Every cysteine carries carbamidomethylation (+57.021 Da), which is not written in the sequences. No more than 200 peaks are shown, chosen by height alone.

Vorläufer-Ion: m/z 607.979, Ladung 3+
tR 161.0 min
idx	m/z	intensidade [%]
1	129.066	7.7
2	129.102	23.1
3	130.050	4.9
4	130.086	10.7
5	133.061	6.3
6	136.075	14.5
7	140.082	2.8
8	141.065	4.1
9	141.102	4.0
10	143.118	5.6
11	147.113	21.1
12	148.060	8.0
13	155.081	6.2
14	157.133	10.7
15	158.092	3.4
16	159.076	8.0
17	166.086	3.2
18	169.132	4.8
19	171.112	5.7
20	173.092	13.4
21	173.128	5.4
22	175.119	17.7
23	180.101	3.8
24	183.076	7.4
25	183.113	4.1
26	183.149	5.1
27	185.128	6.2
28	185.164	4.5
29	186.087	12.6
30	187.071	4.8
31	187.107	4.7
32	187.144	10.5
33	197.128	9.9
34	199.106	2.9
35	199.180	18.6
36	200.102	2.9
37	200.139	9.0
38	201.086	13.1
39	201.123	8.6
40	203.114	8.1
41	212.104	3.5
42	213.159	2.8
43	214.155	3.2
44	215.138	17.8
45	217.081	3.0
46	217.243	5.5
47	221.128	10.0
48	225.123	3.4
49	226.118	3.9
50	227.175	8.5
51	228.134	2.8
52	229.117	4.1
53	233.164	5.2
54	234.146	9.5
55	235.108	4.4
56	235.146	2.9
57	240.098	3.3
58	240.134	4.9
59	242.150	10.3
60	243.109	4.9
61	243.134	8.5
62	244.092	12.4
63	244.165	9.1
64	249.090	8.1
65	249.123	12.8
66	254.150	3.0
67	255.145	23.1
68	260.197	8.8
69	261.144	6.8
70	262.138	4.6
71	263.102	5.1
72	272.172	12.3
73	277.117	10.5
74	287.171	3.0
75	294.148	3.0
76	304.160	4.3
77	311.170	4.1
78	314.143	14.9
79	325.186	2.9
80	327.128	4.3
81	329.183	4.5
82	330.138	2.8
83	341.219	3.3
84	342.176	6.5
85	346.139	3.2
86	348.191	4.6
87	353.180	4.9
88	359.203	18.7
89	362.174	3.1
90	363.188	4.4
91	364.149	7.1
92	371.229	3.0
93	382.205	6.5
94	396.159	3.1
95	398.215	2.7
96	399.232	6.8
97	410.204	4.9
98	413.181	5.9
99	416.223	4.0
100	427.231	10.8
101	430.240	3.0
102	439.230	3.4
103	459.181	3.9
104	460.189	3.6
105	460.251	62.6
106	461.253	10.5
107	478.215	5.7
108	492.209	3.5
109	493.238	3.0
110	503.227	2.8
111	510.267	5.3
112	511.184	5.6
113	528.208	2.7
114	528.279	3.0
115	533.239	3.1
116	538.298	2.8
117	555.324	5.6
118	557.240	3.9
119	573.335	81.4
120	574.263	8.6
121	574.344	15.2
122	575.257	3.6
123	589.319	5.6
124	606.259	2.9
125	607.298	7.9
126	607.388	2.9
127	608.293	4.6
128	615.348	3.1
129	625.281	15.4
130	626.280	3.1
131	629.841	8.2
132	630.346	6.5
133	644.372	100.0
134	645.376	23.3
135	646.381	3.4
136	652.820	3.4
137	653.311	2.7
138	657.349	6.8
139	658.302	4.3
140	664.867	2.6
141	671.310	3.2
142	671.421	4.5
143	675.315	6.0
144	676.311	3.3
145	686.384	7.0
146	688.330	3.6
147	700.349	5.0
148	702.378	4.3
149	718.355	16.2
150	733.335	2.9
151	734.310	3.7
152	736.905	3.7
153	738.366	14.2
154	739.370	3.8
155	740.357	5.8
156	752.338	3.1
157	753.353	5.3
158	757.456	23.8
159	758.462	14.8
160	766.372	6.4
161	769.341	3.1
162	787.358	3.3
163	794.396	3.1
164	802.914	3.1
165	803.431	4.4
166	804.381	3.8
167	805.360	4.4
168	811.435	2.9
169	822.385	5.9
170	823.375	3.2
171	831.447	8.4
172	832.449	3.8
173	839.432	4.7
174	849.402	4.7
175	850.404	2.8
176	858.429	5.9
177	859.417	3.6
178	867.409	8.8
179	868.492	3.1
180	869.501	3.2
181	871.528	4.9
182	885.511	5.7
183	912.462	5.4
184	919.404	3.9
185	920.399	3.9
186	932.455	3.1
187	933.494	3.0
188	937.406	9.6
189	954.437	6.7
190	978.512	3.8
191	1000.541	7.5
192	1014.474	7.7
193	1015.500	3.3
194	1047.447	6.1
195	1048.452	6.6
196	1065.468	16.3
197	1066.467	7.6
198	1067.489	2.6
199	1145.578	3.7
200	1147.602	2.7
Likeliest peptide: AGGQIM[+15.9949]TFDQLALTSPR - firm
Elemental formula: C78H128N22O26S; Calculated mass: 1820.9091 Da; Matched intensity: 49%; Bond coverage: 15 of 16; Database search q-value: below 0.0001; Protein: Ribosomal protein L18 (rpl18, Q6DGL0)
Assignments:
b2 129.07
int LA-CO 157.13
a3 158.09
y1 175.12
int LA 185.13
b3 186.09
int LT-CO 187.14
int LT-H2O 197.13
int QI-CO 214.16
int LT 215.14
int TF-CO 221.13
int FD-CO 235.11
int QI 242.15
int GGQ 243.11
int DQ 244.09
int M[+15.9949]T 249.09
int TF 249.12
y2-NH3 255.15
int FD 263.10
y2 272.17
y5 2+ 287.17
b4 314.14
y3-NH3 342.18
int TFD-H2O 346.14
y3 359.20
int IM[+15.9949]T 362.17
int TFD 364.15
int M[+15.9949]TF 396.16
a5 399.23
b5-NH3 410.20
b5 427.23
y4 460.25
y4 iso1 461.25
int TFDQ 492.21
b6-CH4SO 510.27
int M[+15.9949]TFD 511.18
y5-H2O 555.32
b6-NH3 557.24
y5 573.34
b6 574.26
y5 iso1 574.34
y6 644.37
y6 iso1 645.38
y6 iso2 646.38
b7 675.32
y7 757.46
y7 iso1 758.46
b8-NH3 805.36
b8 822.39
y8-NH3 868.49
y8-NH3 iso1 869.50
y8 885.51
b9-H2O 919.40
b9 937.41
y9 1000.54
b10-H2O 1047.45
b10-H2O iso1 1048.45
b10 1065.47
b10 iso1 1066.47
y10 1147.60

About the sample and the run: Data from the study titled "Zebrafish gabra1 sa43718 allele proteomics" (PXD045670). The sample was prepared from Danio rerio. TCA precipitation, PreOmics iST tryptic digestion, C18 nanoLC (180 min gradient), Q Exactive Plus DDA top10 positive mode, label-free spectral counts. Recorded for this sample: material: whole brain homogenate. The proteins were cleaved with trypsin.